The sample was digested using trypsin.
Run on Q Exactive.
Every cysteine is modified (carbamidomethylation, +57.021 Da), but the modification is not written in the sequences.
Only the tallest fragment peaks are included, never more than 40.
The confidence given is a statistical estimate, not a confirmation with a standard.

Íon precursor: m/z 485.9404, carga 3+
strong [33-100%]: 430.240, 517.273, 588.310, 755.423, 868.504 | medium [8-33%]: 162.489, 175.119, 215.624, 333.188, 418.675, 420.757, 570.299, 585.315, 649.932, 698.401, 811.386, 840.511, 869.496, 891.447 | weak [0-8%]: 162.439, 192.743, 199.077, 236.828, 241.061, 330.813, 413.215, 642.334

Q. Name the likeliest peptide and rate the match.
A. WRELLGLASPSAR [99%]

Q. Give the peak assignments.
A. 430.240: y4; 755.423: b6; 517.273: y5; 588.310: y6; 868.504: b7; 215.624: y4++; 840.511: a7; 570.299: y6-H2O; 333.188: y3; 698.401: b5; 175.119: y1; 585.315: b4; 413.215: y4-NH3